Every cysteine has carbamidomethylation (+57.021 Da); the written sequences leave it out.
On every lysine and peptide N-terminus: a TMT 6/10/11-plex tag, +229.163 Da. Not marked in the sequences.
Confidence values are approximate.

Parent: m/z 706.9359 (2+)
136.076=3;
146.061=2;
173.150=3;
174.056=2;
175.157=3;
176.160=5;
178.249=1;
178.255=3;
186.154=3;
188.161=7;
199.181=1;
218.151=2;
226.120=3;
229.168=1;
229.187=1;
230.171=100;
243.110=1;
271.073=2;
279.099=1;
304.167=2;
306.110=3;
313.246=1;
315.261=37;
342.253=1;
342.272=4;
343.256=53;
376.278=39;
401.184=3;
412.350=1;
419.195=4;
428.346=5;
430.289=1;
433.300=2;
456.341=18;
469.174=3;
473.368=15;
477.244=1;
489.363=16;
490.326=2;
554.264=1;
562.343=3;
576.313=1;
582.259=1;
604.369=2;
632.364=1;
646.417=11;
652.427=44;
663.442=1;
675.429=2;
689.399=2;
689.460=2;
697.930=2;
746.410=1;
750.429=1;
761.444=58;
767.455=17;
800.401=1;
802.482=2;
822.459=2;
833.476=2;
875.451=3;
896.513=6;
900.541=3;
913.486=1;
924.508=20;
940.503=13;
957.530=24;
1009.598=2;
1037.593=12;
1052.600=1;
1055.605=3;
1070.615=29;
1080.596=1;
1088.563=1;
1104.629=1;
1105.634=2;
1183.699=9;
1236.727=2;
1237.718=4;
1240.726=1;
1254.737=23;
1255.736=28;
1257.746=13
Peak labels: {"376.278": "y1 +K", "489.363": "y2 +I", "652.427": "y3 +Y", "767.455": "y4 +D", "957.530": "y5 +W[Trp->Kynurenin]", "1070.615": "y6 +I", "343.256": "b1 +I", "456.341": "b2 +I", "646.417": "b3 +W[Trp->Kynurenin]", "761.444": "b4 +D", "924.508": "b5 +Y", "1037.593": "b6 +I", "750.429": "y4-17", "940.503": "y5-17", "1052.600": "y6-18", "315.261": "a1", "428.346": "a2", "896.513": "a5", "1009.598": "a6", "697.930": "precursor-18^2+", "279.099": "internal-DY", "304.167": "internal-IW[Trp->Kynurenin]", "306.110": "internal-W[Trp->Kynurenin]D", "419.195": "internal-IW[Trp->Kynurenin]D", "469.174": "internal-W[Trp->Kynurenin]DY", "582.259": "internal-IW[Trp->Kynurenin]DY", "136.076": "immonium Y", "230.171": "whole tag"}
Best match: IIW[Trp->Kynurenin]DYIK - 90%
PTMs: oxidation to kynurenine on W3
Formula: C63[13C]8H111N11[15N]2O16
Cleavages seen: 6 of 6
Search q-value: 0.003
Protein's organism: Desulfitobacterium hafniense
Stretches of unproven order: none

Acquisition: The analysed material came from Desulfitobacterium hafniense DCB-2. Conditions of this sample: strain: DCB-2; material: cells; extract: OFF-Gel peptide fraction; fraction: 07. Digested with trypsin. Spectra were recorded on Orbitrap Fusion Lumos using HCD fragmentation.